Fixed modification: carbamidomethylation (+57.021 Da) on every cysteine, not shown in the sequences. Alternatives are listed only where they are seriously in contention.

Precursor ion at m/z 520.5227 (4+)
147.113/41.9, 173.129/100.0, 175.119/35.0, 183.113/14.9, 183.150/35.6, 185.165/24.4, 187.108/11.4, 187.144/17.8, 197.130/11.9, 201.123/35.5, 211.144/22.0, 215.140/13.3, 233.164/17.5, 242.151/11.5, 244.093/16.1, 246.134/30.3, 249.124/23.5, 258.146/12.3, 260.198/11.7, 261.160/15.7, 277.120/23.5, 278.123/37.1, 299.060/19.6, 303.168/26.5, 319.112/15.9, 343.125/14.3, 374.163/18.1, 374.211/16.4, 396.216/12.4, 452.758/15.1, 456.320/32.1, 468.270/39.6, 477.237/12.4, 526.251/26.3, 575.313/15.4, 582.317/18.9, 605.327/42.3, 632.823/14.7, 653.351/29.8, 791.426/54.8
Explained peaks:
175.119: y1 +R
468.270: y4 +GHV
605.327: y5 +H
303.168: y5²⁺
791.426: y7 +SV
396.216: y7²⁺
452.758: y8²⁺ +I
575.313: y11²⁺ +GST
632.823: y12²⁺ +D
201.123: b2 +SI
477.237: b4 +FE
183.113: b2-H2O
173.129: a2
183.150: internal PL-CO
187.108: internal SV
187.144: internal TI-CO
197.130: internal TI-H2O
211.144: internal PL
215.140: internal TI
233.164: internal IF-CO
242.151: internal LQ
244.093: internal QD
249.124: internal FE-CO
261.160: internal IF
277.120: internal FE
Candidate peptides:
#1 SIFEPLQDGSTISVHGHVR [0.99]
Theoretical neutral mass: 2078.0545 Da | Error: +3.5 ppm | Matched intensity: 65% | Measured neutral mass: 2078.062 Da

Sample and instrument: Species in the dataset: Caenorhabditis elegans and Homo sapiens. Proteins were cut into peptides with trypsin. The instrument in this experiment was Q Exactive HF; ions were fragmented by HCD.